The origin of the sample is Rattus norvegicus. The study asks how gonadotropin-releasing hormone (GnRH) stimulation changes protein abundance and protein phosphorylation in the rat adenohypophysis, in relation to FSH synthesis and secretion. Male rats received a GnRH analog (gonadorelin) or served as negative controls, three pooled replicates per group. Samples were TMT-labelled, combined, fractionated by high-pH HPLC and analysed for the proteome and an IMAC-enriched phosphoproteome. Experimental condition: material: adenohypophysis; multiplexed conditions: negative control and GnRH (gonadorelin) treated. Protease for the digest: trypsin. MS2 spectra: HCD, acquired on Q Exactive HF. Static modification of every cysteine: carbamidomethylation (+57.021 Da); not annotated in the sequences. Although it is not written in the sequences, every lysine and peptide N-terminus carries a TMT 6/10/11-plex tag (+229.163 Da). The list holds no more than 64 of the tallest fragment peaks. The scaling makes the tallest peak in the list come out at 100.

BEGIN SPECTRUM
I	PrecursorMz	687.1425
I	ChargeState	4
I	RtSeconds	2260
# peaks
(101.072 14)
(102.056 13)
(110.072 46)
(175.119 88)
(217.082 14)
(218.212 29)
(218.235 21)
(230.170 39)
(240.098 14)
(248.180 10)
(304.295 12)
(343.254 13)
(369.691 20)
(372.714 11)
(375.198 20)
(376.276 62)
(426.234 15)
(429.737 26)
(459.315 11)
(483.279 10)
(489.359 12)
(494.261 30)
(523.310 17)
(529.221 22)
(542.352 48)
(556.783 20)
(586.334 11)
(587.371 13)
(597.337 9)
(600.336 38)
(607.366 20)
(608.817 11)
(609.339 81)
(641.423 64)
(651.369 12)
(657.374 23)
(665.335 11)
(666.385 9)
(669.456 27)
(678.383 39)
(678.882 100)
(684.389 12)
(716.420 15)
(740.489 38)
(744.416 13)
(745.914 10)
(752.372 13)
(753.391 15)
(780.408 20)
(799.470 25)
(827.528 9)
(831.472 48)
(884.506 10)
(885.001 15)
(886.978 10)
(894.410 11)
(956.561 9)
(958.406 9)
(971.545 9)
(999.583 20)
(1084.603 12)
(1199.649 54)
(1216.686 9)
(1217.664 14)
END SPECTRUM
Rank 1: LQAVVSEQPNKDVVEQM[+15.9949]K
Reliability: 99%
Mods: oxidation on M17
Chemical formula: C111[13C]12H208N27[15N]3O37S
Calculated mass: 2744.5351 Da
Precursor mass error: +2.1 ppm
Explained intensity: 36%
Bonds covered: 12 of 17
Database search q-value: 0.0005
Protein: Kinectin 1 (Ktn1, A0A8I6A4W2)
Organism: Rattus norvegicus
Observed mass: 2744.541 Da
Residues the ladder does not order: Q2-A3, P9-D12
Marked peaks: y1 at 376.28; y2 at 523.31; y3 at 651.37; y4 at 780.41; y10²⁺ at 831.47; y11³⁺ at 597.34; b1 at 343.25; b3 at 542.35; b4 at 641.42; b5 at 740.49; b6 at 827.53; b7 at 956.56; b8 at 1084.60; b12²⁺ at 884.51; y2-CH4SO at 459.32; y3-CH4SO at 587.37; y4-CH4SO at 716.42; y10-CH4SO²⁺ at 799.47; y11-NH3²⁺ at 886.98; int(PNKD) at 684.39; immonium Q at 101.07; immonium E at 102.06; intact tag at 230.17; b12²⁺+i at 885.00